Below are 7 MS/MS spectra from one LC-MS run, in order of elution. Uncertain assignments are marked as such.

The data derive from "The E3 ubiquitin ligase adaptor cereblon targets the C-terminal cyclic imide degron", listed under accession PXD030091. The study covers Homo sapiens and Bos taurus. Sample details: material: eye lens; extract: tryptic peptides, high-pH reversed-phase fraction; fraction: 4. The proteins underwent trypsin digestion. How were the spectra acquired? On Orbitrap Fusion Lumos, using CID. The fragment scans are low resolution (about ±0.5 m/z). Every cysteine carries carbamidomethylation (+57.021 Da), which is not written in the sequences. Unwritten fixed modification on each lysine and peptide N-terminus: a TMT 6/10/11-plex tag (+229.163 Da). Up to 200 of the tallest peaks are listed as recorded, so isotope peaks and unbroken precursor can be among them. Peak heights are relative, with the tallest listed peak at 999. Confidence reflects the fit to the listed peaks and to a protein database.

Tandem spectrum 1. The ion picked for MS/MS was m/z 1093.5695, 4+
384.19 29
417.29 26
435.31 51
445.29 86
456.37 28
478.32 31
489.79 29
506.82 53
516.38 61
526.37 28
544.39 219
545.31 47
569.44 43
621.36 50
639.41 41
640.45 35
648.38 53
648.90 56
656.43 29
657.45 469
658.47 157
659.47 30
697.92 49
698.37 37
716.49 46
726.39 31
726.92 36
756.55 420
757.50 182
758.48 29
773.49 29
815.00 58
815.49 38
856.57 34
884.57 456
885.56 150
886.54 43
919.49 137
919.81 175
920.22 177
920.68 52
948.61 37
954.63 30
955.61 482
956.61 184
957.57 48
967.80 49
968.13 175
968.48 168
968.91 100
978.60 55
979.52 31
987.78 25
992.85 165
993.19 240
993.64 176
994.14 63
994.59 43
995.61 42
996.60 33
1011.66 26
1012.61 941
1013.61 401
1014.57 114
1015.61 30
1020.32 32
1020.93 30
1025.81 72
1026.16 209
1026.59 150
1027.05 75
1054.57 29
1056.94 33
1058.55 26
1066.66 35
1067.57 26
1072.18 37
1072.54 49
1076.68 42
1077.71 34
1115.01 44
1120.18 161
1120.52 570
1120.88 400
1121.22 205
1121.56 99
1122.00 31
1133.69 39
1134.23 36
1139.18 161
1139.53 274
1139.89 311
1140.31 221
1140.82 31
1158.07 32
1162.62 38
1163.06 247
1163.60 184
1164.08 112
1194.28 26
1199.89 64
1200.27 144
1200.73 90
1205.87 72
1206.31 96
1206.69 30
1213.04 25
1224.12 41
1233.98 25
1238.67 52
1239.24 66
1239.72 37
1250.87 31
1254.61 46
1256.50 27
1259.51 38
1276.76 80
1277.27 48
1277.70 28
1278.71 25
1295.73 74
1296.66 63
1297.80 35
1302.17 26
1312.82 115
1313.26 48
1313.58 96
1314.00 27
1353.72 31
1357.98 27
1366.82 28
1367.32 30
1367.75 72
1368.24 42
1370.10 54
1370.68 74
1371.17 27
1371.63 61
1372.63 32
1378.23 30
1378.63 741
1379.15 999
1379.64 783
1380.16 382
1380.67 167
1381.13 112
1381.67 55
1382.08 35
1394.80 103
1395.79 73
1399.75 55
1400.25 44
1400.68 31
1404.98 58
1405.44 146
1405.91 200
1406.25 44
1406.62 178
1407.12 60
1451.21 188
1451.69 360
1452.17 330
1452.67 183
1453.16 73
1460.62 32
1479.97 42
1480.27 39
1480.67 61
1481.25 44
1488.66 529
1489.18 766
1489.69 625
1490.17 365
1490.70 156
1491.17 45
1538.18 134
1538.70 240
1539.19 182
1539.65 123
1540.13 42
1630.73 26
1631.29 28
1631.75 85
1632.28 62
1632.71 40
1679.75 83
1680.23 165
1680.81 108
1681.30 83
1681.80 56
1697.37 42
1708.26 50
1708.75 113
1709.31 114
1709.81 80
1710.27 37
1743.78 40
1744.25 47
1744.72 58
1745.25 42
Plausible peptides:
1. AGSVLVQAGPWVGYEQANCKGEQ[-17.0265]FVFEKGEYPR - very weak
2. AGSVLVQAGPWVGYEQAN[-17.0265]CKGEQFVFEKGEYPR - very weak
3. AGSVLVQAGPWVGYEQ[-17.0265]ANCKGEQFVFEKGEYPR - very weak
Same sequence; the site is what is uncertain.
Assignments for the first candidate:
ion	m/z
y3	435.31
y5	621.36
y6	978.60
y8	1254.61
y9	1353.72
y19 2+	1379.15
y21 2+	1489.18
y21 3+	993.19
y22 2+	1538.70
y23 2+	1631.75
y24 2+	1680.23
y24 3+	1120.52
y25 2+	1709.31
y25 3+	1139.89
y26 3+	1163.60
b3	445.29
b4	544.39
b5	657.45
b6	756.55
b7	884.57
b8	955.61
b9	1012.61
b11	1295.73
b12	1394.80
b4-H2O	526.37
y16-H2O 2+ or y27 3+	1206.31
b4 isotope	545.31
b5 isotope	658.47
b6 isotope	757.50
b7 isotope	885.56
b8 isotope	956.61
y6 isotope	979.52
b9 isotope	1013.61
b11 isotope	1296.66
b12 isotope	1395.79

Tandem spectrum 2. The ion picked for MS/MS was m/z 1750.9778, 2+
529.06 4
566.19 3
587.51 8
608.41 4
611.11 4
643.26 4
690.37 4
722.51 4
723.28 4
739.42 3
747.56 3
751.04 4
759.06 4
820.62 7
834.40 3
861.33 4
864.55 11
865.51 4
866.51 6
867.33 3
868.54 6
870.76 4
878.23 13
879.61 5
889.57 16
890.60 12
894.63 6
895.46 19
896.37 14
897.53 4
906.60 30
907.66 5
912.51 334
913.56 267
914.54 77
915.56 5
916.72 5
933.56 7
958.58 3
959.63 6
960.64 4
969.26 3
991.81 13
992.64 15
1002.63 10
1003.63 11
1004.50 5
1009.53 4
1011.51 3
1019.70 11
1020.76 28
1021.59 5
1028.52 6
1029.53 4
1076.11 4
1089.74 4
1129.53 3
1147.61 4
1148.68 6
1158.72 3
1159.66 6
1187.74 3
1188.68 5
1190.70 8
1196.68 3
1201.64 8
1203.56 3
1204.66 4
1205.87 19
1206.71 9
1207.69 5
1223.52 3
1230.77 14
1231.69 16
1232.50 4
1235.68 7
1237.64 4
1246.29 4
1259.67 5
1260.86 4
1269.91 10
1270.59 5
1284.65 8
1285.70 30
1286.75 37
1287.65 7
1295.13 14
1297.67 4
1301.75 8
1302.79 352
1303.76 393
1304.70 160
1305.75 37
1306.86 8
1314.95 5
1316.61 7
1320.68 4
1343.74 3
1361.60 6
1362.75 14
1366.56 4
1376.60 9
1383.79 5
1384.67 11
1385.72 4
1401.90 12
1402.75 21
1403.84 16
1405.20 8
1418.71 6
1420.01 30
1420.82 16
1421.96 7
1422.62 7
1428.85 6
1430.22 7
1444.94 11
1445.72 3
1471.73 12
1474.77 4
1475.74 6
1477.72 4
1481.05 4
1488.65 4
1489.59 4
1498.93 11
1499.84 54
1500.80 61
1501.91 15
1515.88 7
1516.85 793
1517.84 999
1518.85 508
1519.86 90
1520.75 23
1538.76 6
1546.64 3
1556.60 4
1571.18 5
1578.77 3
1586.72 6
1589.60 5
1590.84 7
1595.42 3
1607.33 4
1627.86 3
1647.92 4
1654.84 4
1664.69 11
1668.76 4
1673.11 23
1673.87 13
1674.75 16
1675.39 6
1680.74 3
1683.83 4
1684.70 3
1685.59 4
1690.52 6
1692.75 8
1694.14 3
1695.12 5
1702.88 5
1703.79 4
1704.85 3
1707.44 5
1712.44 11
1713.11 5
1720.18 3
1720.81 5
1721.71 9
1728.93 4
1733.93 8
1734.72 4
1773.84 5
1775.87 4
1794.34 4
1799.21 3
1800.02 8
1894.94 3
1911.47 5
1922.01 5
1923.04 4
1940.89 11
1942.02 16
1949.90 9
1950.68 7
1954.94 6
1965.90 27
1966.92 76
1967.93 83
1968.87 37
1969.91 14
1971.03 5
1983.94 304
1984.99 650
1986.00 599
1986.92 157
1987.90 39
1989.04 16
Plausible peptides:
1. KYRIPADVDPLAITSSLSSDGVLTVN[+0.9840]GPR - weak
2. KYRIPADVDPLAITSSLSSDGVLTVNGPR isolated at M+1 - very weak
The 1 Da shift has two readings: isotope or deamidation.
Assignments for the first candidate:
ion	m/z
y14	1402.75
y20	1984.99
b3	906.60
b7	1302.79
b9	1516.85
y20-H2O	1966.92
b7-NH3	1285.70
b9-NH3	1499.84
b3 isotope	907.66
y14 isotope	1403.84
b9-NH3 isotope	1500.80
y20-H2O isotope	1967.93
y20 isotope	1986.00

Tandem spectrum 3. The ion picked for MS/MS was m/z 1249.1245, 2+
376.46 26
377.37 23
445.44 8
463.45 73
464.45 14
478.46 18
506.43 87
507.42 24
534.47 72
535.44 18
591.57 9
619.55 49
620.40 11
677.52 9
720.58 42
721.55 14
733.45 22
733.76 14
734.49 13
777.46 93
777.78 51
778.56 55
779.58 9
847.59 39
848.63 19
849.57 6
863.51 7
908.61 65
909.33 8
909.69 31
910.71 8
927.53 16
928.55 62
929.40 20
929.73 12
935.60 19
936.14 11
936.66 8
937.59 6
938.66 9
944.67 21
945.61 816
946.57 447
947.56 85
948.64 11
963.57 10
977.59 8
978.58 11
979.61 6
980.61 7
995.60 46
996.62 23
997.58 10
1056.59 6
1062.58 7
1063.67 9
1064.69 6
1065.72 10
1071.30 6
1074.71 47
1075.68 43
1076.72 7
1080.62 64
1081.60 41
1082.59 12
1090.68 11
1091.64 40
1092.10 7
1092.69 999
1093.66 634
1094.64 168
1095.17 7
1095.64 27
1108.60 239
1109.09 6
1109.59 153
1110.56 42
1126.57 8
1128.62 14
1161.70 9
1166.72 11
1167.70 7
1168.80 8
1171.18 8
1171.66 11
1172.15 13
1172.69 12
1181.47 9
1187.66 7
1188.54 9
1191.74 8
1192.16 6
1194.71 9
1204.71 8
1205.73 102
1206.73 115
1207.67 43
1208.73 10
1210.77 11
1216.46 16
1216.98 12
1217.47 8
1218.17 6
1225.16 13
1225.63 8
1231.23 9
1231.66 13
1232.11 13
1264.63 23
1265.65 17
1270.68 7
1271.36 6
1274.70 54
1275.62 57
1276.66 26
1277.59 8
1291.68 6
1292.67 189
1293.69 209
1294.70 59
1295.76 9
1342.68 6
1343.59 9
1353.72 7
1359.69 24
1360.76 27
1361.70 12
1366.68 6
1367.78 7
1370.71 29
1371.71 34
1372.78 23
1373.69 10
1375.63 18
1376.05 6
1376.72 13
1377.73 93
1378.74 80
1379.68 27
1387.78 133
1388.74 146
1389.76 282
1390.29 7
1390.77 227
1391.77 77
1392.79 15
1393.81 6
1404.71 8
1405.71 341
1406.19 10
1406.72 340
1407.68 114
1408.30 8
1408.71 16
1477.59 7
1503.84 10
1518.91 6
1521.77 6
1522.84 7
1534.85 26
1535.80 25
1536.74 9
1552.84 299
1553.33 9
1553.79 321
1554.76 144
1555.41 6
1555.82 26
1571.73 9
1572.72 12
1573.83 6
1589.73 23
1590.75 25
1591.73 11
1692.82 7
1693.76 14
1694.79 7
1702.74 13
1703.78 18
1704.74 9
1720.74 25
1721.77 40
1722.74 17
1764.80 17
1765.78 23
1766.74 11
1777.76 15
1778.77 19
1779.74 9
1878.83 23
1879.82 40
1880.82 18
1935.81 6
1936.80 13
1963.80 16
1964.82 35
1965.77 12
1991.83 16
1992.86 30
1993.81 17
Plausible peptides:
1. FELNDD[-18.0106]YPSLPSMGWASK - moderate
2. FELND[-18.0106]DYPSLPSMGWASK - very weak
Same sequence; the site is what is uncertain.
Assignments for the first candidate:
ion	m/z
y1	376.46
y2	463.45
y3	534.47
y4	720.58
y5	777.46
y6	908.61
y7	995.60
y8	1092.69
y11	1389.76
y12	1552.84
y15	1878.83
b2	506.43
b3	619.55
b4	733.45
b6	945.61
b7	1108.60
b10	1405.71
b12	1589.73
b13	1720.74
y8-H2O	1074.71
y11-H2O	1371.71
y12-H2O	1534.85
b6-NH3	928.55
b7-NH3	1091.64
b9-NH3	1275.62
b10-H2O	1387.78
b10-NH3	1388.74
a7	1080.62
a9	1264.63
a10	1377.73
y9 or b8	1205.73
b9 or y10	1292.67
y2 isotope	464.45
b2 isotope	507.42
y3 isotope	535.44
b3 isotope	620.40
y4 isotope	721.55
b6-NH3 isotope	929.40
b6 isotope	946.57
y8 isotope	1093.66
b9-NH3 isotope	1276.66
b12 isotope	1590.75

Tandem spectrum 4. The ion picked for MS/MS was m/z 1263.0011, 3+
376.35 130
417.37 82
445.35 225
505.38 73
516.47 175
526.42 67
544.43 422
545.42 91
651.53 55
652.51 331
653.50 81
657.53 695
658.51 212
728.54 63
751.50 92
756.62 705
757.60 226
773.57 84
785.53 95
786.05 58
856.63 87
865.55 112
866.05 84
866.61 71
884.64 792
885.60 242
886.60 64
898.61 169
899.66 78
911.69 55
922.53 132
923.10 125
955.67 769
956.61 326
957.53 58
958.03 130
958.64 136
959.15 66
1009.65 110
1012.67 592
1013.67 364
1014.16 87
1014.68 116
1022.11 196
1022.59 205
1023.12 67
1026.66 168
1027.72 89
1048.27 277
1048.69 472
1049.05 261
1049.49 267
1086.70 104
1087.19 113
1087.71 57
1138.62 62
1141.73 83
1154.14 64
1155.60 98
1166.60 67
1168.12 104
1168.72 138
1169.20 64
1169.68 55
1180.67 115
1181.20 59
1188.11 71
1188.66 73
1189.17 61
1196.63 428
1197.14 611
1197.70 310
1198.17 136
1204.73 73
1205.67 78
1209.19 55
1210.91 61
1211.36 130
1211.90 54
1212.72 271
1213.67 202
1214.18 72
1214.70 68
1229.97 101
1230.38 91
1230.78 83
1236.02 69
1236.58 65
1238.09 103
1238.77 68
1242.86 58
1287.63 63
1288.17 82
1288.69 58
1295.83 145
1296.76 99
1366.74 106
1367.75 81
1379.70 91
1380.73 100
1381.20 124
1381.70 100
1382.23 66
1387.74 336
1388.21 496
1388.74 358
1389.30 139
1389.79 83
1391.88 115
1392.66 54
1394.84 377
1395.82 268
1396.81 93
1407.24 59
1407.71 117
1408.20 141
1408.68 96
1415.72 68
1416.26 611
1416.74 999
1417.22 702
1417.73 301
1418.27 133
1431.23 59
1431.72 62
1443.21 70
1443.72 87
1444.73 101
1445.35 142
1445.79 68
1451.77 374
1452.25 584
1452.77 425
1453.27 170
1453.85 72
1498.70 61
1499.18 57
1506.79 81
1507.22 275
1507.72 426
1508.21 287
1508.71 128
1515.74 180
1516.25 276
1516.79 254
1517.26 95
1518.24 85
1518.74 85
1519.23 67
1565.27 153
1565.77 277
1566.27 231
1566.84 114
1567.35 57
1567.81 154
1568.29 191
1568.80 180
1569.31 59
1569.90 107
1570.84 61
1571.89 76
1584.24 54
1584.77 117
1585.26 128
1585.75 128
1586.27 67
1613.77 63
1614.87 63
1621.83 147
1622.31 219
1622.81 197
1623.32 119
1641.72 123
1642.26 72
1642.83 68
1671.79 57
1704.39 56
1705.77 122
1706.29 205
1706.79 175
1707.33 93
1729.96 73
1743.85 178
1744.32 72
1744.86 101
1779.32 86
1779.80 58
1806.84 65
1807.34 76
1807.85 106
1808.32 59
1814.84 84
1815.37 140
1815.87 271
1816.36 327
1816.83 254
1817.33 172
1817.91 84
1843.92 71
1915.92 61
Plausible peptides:
1. AGSVLVQAGPWVGYEQ[+0.9840]ANCKGEQFVFEK - weak
2. AGSVLVQAGPWVGYEQANCKGEQFVFEK isolated at M+1 - weak
3. AGSVLVQAGPWVGYEQAN[+0.9840]CKGEQFVFEK - very weak
4. AGSVLVQ[+0.9840]AGPWVGYEQANCKGEQFVFEK - very weak
Assignments for the first candidate:
ion	m/z
y1	376.35
y2	505.38
y3	652.51
y4	751.50
y5	898.61
y6	1026.66
y7	1155.60
y8	1212.72
y9 2+	785.53
y10	1729.96
y10 2+	865.55
y13 2+	1022.59
y14 2+	1087.19
y15 2+	1168.72
y16 2+	1197.14
y19 2+	1388.21
y20 2+	1416.74
y21 2+	1452.25
y22 2+	1516.25
b3	445.35
b4	544.43
b5	657.53
b6	756.62
b7	884.64
b8	955.67
b9	1012.67
b11	1295.83
b12	1394.84
b20 2+	1288.17
b23 2+	1445.35
y6-NH3	1009.65
b4-H2O	526.42
a3	417.37
a4	516.47
a6	728.54
b4 isotope	545.42
y3 isotope	653.50
b5 isotope	658.51
b6 isotope	757.60
b7 isotope	885.60
y5 isotope	899.66
b8 isotope	956.61
b9 isotope	1013.67
y6 isotope	1027.72
y8 isotope	1213.67
b11 isotope	1296.76
b12 isotope	1395.82

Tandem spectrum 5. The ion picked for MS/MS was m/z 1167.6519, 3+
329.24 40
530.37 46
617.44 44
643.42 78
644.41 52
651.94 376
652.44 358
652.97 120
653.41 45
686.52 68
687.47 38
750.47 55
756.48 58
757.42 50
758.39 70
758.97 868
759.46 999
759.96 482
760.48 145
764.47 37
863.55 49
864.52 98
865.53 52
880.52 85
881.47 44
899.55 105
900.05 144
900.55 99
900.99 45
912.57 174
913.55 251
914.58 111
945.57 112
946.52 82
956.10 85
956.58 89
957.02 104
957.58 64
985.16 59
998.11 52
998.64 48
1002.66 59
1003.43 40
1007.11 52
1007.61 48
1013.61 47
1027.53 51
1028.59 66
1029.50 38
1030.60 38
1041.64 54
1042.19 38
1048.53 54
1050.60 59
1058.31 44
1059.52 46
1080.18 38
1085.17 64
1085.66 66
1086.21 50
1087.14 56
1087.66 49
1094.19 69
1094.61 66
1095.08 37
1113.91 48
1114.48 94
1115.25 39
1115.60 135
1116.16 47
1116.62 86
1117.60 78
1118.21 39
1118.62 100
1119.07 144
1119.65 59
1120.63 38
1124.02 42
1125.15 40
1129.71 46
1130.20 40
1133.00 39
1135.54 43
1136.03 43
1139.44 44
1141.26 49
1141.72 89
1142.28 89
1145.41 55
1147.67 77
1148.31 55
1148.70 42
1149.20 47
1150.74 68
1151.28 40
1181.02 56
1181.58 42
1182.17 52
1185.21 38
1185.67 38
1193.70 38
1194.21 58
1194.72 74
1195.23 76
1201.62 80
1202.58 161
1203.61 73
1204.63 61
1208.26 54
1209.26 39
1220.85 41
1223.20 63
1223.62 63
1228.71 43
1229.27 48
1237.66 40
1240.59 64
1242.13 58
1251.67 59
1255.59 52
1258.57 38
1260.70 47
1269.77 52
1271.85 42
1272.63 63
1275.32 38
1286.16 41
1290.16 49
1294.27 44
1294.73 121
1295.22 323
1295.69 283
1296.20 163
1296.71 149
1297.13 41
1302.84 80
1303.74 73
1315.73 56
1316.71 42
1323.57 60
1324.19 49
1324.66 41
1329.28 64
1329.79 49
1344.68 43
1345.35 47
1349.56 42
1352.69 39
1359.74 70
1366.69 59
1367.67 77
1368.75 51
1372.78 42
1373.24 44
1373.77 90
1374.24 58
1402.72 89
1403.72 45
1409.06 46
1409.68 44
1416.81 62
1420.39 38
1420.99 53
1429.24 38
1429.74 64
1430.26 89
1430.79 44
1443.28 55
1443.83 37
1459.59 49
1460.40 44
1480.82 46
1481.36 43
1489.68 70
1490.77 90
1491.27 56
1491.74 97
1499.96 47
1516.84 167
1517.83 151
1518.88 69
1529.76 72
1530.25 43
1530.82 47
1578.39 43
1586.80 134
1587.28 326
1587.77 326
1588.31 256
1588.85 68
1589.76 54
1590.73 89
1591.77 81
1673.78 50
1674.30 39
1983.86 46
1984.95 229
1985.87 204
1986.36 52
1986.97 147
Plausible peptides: not identified

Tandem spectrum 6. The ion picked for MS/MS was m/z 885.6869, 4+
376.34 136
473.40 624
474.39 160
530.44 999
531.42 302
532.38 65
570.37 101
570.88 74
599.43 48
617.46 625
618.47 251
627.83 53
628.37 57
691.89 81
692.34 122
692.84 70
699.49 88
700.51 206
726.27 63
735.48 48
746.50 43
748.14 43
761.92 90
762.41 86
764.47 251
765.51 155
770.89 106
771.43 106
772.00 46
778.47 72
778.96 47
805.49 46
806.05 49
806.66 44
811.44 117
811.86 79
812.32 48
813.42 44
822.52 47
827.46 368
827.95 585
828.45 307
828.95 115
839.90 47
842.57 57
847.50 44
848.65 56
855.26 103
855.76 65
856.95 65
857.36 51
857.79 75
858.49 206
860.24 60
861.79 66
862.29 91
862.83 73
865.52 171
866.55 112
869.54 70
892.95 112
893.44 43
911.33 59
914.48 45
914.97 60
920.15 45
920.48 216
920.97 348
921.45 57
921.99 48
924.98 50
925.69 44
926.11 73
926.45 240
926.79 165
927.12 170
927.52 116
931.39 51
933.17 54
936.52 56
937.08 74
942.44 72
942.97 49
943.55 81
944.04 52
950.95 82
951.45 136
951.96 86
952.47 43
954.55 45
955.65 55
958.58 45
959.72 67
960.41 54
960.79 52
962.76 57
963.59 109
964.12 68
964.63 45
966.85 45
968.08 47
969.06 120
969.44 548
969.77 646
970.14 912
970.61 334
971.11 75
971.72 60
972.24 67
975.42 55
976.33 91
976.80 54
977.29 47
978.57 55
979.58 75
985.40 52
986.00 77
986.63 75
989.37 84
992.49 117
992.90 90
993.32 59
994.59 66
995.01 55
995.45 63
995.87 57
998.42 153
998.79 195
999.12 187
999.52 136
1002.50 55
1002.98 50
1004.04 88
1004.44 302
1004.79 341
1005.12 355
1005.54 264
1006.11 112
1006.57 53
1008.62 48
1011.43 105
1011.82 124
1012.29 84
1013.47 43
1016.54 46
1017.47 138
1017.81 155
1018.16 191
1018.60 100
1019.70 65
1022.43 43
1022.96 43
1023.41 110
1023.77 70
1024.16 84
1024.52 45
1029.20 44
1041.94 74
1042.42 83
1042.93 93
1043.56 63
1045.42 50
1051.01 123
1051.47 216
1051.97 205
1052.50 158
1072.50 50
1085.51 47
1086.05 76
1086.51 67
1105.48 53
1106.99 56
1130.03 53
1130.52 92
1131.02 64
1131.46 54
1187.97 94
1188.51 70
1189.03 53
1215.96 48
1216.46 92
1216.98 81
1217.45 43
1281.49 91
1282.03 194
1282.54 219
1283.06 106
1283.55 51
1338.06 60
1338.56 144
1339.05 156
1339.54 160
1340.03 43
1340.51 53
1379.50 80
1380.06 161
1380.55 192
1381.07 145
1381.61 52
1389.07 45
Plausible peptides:
1. Y[+79.9663]RLPSNVDQSALSCSLSADGMLTFSGPK - strong
Assignments:
ion	m/z
y1	376.34
y2	473.40
y3	530.44
y4	617.46
y5	764.47
y6	865.52
y7	978.57
b5	926.45
b7 2+	570.37
b9 2+	691.89
b11 2+	770.89
b12 2+	827.46
b14 2+	950.95
b16 2+	1051.01
y2 isotope	474.39
y3 isotope	531.42
y4 isotope	618.47
y5 isotope	765.51
y6 isotope	866.55

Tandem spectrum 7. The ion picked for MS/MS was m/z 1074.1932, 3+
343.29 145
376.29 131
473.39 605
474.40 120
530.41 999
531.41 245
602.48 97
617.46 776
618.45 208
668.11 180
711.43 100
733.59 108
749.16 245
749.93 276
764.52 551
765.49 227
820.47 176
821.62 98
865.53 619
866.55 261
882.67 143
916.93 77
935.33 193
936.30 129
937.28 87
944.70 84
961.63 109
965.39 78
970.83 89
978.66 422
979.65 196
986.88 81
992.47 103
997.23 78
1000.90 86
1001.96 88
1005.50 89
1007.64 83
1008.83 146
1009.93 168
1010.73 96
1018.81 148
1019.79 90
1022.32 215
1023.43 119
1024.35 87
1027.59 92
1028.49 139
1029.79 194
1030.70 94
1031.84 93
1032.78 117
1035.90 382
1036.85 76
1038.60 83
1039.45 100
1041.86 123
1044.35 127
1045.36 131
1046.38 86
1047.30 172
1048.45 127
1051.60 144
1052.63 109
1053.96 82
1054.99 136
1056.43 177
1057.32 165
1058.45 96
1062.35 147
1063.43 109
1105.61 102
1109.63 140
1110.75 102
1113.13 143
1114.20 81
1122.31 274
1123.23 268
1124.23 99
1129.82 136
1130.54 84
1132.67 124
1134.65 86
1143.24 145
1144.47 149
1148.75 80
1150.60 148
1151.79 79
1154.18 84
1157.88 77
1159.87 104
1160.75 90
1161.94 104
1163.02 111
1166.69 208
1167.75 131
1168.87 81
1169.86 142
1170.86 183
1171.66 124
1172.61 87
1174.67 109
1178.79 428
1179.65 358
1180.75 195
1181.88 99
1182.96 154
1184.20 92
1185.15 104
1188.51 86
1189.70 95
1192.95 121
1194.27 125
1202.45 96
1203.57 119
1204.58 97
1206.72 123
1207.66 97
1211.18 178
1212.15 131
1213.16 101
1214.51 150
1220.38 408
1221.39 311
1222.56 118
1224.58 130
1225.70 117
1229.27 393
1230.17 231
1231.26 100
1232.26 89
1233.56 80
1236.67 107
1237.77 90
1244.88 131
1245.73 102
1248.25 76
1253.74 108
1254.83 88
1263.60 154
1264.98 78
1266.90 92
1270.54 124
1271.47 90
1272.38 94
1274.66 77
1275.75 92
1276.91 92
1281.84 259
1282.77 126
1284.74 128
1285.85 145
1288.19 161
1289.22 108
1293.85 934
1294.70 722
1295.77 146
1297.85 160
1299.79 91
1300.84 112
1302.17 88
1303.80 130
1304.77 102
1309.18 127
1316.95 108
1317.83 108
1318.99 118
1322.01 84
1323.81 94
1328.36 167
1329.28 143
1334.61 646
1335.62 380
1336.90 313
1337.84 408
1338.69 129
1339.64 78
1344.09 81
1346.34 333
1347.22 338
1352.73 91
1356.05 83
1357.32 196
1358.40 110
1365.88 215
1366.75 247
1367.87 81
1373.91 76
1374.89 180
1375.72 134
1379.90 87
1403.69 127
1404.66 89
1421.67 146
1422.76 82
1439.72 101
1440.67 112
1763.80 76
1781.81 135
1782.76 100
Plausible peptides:
1. LPS[+79.9663]NVDQSALSCSLSADGMLTFSGPK - strong
Assignments:
ion	m/z
y1	376.29
y2	473.39
y3	530.41
y4	617.46
y5	764.52
y6	865.53
y7	978.66
y8	1109.63
y9	1166.69
y11	1352.73
y18 2+	1035.90
b1	343.29
b8	1150.60
b10	1334.61
b11	1421.67
b14	1781.81
b20 2+	1178.79
b21 2+	1229.27
b23 2+	1346.34
y9-H2O	1148.75
b11-H3PO4	1323.81
b11-H2O	1403.69
b14-H2O	1763.80
b18-H3PO4 2+	1007.64
b20-H3PO4 2+	1129.82
b21-H2O 2+	1220.38
b22-H3PO4 2+	1253.74
b22-H2O 2+	1293.85
b5 or y14 2+	820.47
y7-NH3 or b16-H2O 2+	961.63
y12 or y25 2+	1439.72
p-H3PO4 3+	1041.86
y2 isotope	474.40
y3 isotope	531.41
y4 isotope	618.45
y5 isotope	765.49
y6 isotope	866.55
y7 isotope	979.65
y8 isotope	1110.75
b8 isotope	1151.79
y9 isotope	1167.75
b10 isotope	1335.62
b11-H2O isotope	1404.66
b14 isotope	1782.76